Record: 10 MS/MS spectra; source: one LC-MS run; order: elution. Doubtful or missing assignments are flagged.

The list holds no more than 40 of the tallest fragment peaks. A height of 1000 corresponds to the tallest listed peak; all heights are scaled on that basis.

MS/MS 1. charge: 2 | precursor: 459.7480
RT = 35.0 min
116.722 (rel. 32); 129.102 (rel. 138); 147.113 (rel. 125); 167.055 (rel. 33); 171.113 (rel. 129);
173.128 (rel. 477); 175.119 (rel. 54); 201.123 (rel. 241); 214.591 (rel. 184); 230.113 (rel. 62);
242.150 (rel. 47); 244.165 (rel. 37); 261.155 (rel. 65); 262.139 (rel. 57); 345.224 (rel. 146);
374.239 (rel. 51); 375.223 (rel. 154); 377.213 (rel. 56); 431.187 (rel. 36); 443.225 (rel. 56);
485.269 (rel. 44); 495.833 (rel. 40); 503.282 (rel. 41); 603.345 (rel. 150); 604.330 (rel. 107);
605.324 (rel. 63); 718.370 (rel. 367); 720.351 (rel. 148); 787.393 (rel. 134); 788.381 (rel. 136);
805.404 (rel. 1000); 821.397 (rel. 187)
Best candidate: ISNTQLN[+0.9840]K
Certainty: 70%
Next best: ISNTQ[+0.9840]LNK (25%)
The peaks do not settle the modification site.
Annotation (top candidate):
- 805.404: y7
- 173.128: a2
- 718.370: y6
- 201.123: b2
- 375.223: y3
- 129.102: y1-H2O
- 788.381: y7-NH3
- 787.393: y7-H2O
- 147.113: y1
- 604.330: y5
- 230.113: internal-TQ
- 262.139: y2
- 242.150: internal-QL
- 485.269: y4-H2O
- 503.282: y4
- 431.187: internal-SNTQ

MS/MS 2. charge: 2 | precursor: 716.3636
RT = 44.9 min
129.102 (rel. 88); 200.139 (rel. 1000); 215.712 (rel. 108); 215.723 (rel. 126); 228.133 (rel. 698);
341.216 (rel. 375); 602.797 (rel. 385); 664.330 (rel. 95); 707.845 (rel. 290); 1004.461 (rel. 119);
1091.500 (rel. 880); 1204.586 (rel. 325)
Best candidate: NLLSSAN[+0.9840]RDNAQK
Certainty: 40%
Next best: NLLSSANRDN[+0.9840]AQK (25%); NLLSSANRDNAQ[+0.9840]K (15%)
The peaks do not settle the modification site.
Annotation (top candidate):
- 200.139: a2
- 1091.500: y10
- 228.133: b2
- 602.797: y11²⁺
- 341.216: b3
- 1204.586: y11
- 707.845: precursor-NH3²⁺
- 1004.461: y9
- 129.102: y1-H2O

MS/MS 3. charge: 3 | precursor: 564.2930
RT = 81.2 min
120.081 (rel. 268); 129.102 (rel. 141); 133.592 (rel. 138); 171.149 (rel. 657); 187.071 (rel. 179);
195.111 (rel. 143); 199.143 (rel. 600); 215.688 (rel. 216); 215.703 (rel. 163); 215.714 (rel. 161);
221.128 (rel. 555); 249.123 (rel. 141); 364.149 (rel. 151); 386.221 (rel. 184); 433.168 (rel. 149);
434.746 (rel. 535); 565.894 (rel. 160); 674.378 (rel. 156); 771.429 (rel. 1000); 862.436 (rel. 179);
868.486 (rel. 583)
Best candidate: VVTFN[+0.9840]SSSPPTANQLK
Certainty: 80%
Annotation:
- 771.429: y7
- 171.149: a2
- 199.143: b2
- 868.486: y8
- 221.128: internal-TF-CO
- 434.746: y8²⁺
- 120.081: imm. F
- 386.221: y7²⁺
- 674.378: y6
- 364.149: internal-TFN[+0.9840]
- 195.111: internal-PP
- 129.102: y1-H2O
- 249.123: internal-TF

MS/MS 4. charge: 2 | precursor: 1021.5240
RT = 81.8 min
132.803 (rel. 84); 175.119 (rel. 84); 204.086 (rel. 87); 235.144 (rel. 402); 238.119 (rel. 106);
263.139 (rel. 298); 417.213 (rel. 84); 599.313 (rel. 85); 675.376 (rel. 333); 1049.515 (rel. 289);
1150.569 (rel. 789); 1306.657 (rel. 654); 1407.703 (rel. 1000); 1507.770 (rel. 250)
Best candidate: YVATTVTGVTGTTN[+0.9840]QTTGLR
Certainty: 85%
Annotation:
- 1407.703: y14
- 1150.569: y11
- 1306.657: y13
- 235.144: a2
- 675.376: y6
- 263.139: b2
- 1049.515: y10
- 417.213: b4-H2O
- 175.119: y1

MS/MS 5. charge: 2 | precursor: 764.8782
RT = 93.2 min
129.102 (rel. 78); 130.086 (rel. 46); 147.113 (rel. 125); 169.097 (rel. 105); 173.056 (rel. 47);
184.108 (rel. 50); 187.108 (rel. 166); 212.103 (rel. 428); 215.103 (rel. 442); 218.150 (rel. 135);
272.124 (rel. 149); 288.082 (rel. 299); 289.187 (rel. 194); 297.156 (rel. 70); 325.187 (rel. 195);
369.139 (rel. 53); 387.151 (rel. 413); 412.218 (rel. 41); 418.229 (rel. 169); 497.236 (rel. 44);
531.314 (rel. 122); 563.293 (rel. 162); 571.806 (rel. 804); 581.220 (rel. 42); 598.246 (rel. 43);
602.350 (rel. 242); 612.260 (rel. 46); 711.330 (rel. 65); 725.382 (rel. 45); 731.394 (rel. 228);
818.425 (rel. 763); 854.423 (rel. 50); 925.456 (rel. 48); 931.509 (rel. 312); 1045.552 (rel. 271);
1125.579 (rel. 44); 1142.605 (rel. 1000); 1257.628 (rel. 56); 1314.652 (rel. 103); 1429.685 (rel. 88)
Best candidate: VDGDPNLSAALEEAK
Certainty: 99%
Annotation:
- 1142.605: y11
- 571.806: y11²⁺
- 818.425: y8
- 215.103: b2
- 212.103: internal-PN
- 387.151: b4
- 931.509: y9
- 288.082: internal-DGD
- 1045.552: y10
- 731.394: y7
- 325.187: internal-PNL
- 187.108: a2
- 563.293: y11-NH3²⁺
- 272.124: b3
- 218.150: y2
- 147.113: y1
- 1314.652: y13
- 1429.685: y14
- 129.102: y1-H2O
- 711.330: b7
- 1257.628: y12
- 369.139: b4-H2O
- 184.108: internal-PN-CO
- 173.056: internal-DG
- 130.086: y1-NH3
- 1125.579: y11-NH3
- 598.246: b6
- 581.220: b6-NH3
- 412.218: internal-PNLS

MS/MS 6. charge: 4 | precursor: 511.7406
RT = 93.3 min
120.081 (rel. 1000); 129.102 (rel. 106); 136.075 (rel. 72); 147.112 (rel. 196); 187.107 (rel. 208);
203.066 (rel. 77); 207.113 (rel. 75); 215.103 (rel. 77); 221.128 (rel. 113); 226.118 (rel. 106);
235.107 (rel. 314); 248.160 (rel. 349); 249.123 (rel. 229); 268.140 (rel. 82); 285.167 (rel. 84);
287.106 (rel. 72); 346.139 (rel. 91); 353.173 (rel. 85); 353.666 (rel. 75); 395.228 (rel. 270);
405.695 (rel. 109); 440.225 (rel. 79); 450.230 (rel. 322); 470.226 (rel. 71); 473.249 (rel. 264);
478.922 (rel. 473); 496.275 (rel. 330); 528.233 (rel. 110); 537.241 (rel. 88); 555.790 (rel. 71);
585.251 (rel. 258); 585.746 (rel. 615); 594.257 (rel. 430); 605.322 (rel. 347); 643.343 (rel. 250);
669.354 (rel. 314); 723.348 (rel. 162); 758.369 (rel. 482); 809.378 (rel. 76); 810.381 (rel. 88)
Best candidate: QRHSVDSFDDVDFTFTK
Certainty: 99%
Peptide ends: one end was not made by the enzyme
Annotation:
- 120.081: imm. F
- 585.746: b10-NH3²⁺
- 758.369: y6
- 594.257: b10²⁺
- 248.160: y2
- 496.275: y4
- 235.107: internal-SF
- 395.228: y3
- 585.251: b10-H2O²⁺
- 643.343: y5
- 249.123: internal-FT
- 187.107: internal-SV
- 147.112: y1
- 723.348: b6
- 221.128: internal-FT-CO
- 528.233: b9-NH3²⁺
- 405.695: b7²⁺
- 129.102: y1-H2O
- 810.381: b7
- 353.173: b6-H2O²⁺
- 285.167: b2
- 268.140: b2-NH3
- 203.066: internal-DS
- 215.103: internal-VD
- 207.113: internal-SF-CO
- 353.666: b6-NH3²⁺
- 470.226: b8-H2O²⁺

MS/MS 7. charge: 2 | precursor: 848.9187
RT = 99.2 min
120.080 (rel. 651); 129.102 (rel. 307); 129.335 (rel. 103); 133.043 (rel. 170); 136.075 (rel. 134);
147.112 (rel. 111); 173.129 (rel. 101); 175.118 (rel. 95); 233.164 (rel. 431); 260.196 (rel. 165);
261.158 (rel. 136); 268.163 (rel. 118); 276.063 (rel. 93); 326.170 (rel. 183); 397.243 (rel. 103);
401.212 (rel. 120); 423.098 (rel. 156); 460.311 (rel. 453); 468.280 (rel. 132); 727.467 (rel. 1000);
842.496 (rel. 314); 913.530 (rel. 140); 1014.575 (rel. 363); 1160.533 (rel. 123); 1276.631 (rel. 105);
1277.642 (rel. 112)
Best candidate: LFC[+57.0215]N[+0.9840]M[+15.9949]TADPAVTVIK
Certainty: 90%
Annotation:
- 727.467: y7
- 120.080: imm. F
- 460.311: y4
- 233.164: a2
- 1014.575: y10
- 842.496: y8
- 129.102: y1-H2O
- 133.043: imm. C(cam)
- 260.196: y2
- 423.098: internal-C[+57.0215]N[+0.9840]M[+15.9949]
- 913.530: y9
- 261.158: b2
- 468.280: internal-PAVTV
- 268.163: internal-PAV
- 1277.642: y12 M+1
- 147.112: y1
- 1276.631: y12
- 276.063: internal-C[+57.0215]N[+0.9840]

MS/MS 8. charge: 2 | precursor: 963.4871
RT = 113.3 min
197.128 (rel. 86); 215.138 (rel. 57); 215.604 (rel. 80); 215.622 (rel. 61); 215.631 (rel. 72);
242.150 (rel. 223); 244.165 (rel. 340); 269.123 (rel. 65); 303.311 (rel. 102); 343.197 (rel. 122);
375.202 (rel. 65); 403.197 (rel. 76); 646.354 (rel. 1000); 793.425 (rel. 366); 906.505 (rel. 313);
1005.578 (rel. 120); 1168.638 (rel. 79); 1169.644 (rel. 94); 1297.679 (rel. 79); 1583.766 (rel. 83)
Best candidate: GALTGNN[+0.9840]EYVLFPTGFPK
Certainty: 45%
Next best: GALTGN[+0.9840]NEYVLFPTGFPK (45%)
Annotation (top candidate):
- 646.354: y6
- 793.425: y7
- 244.165: y2
- 906.505: y8
- 242.150: b3
- 343.197: b4
- 1005.578: y9
- 1169.644: y10 M+1
- 197.128: internal-LT-H2O
- 1583.766: y14
- 1297.679: y11
- 1168.638: y10
- 403.197: internal-FPTG
- 215.138: internal-LT

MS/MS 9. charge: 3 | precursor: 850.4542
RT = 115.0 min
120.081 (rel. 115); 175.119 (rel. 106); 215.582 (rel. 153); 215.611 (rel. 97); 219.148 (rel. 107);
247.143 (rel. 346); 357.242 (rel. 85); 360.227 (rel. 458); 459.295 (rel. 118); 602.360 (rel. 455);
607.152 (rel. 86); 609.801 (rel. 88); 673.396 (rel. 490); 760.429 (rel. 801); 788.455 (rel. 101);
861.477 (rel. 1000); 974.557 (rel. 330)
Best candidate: VFIVLTDVTAGGN[+0.9840]ESAITSAGASLVR
Certainty: 90%
Annotation:
- 861.477: y9
- 760.429: y8
- 673.396: y7
- 360.227: b3
- 602.360: y6
- 247.143: b2
- 974.557: y10
- 459.295: b4
- 120.081: imm. F
- 219.148: a2
- 175.119: y1
- 788.455: b7

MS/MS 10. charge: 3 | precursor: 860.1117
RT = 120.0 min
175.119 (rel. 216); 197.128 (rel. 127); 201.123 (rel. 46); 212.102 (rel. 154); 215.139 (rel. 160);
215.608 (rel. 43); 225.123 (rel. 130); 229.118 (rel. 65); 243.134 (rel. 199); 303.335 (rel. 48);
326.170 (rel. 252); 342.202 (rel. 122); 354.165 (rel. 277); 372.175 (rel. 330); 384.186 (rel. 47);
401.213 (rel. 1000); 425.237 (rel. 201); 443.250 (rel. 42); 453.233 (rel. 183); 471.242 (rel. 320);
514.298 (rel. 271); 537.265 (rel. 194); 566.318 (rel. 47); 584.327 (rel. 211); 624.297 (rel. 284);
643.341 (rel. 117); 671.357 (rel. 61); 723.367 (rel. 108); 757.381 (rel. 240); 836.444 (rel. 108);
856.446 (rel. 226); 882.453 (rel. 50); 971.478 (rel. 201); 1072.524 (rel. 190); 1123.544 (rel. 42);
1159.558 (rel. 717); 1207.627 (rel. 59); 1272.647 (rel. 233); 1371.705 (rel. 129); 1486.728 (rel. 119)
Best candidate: ELEVISPNPLDVISTN[+0.9840]VNEIPER
Certainty: 99%
Annotation:
- 401.213: y3
- 1159.558: y10
- 372.175: b3
- 471.242: b4
- 354.165: b3-H2O
- 514.298: y4
- 326.170: internal-PLD
- 757.381: y6
- 1272.647: y11
- 856.446: y7
- 175.119: y1
- 584.327: b5
- 425.237: internal-PLDV
- 971.478: y8
- 243.134: b2
- 537.265: internal-PNPLD
- 1072.524: y9
- 453.233: b4-H2O
- 215.139: a2
- 212.102: internal-PN
- 225.123: b2-H2O
- 1371.705: y12
- 342.202: internal-LEV
- 1486.728: y13
- 643.341: y5
- 229.118: internal-EV
- 671.357: b6
- 1207.627: b11
- 882.453: b8
- 384.186: y3-NH3
- 566.318: b5-H2O
- 201.123: internal-IS
- 443.250: a4

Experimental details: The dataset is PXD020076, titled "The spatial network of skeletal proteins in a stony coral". Sample species: Stylophora pistillata. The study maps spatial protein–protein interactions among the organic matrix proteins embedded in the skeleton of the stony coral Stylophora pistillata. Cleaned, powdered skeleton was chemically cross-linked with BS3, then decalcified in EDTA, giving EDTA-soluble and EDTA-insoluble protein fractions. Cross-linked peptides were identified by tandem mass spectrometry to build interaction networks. Recorded for this sample: material: skeleton (cleaned skeletal powder); treatment: BS3 cross-linking; extract: EDTA-soluble skeletal organic matrix. For digestion, trypsin was used. Instrument | Q Exactive HF.